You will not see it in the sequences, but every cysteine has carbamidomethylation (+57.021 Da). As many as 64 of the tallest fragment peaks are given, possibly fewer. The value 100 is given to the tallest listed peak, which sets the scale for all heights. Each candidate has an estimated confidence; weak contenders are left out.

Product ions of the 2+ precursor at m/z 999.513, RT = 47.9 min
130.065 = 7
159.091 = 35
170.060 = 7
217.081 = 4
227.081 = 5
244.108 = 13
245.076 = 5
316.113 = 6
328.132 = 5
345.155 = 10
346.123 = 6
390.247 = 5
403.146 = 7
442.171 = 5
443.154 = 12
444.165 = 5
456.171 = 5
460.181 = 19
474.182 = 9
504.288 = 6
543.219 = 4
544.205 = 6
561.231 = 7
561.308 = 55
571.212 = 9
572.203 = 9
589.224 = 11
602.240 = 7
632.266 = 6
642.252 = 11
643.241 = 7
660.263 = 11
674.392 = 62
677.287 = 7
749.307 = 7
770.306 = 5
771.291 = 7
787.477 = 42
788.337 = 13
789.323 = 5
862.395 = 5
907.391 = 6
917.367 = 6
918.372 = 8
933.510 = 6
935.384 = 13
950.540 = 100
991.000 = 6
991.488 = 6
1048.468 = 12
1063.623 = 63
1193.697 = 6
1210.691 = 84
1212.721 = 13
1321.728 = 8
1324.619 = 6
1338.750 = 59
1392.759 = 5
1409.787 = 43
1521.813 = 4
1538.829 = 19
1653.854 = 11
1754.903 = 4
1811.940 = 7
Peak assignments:
390.247 → y3 +RSK
504.288 → y4 +N
561.308 → y5 +G
674.392 → y6 +L
787.477 → y7 +I
950.540 → y8 +Y
1063.623 → y9 +I
1210.691 → y10 +F
1338.750 → y11 +Q
1409.787 → y12 +A
1538.829 → y13 +E
1653.854 → y14 +D
1754.903 → y15 +T
1811.940 → y16 +G
244.108 → b2 +WG
345.155 → b3 +T
460.181 → b4 +D
589.224 → b5 +E
660.263 → b6 +A
935.384 → b8 +QF
1048.468 → b9 +I
1324.619 → b11 +YI
933.510 → y8-NH3
1321.728 → y11-NH3
1392.759 → y12-NH3
1521.813 → y13-NH3
442.171 → b4-H2O
571.212 → b5-H2O
642.252 → b6-H2O
770.306 → b7-H2O
771.291 → b7-NH3
561.231 → a5
632.266 → a6
907.391 → a8
991.000 → p-NH3^2
217.081 → int(TD)
245.076 → int(DE)
316.113 → int(DEA)
346.123 → int(TDE)
403.146 → int(GTDE)
159.091 → imm W
Candidates, best first:
* WGTDEAQFIYILGNRSK 0.99
PTMs: none
Elemental formula: C91H136N24O27
Monoisotopic mass: 1997.0007 Da
Bonds covered: 14 of 16
Protein: Annexin A6 (ANXA6, P08133)

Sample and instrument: Origin (species): Homo sapiens. Proteolysis was carried out with trypsin. Tandem mass spectra were obtained by HCD.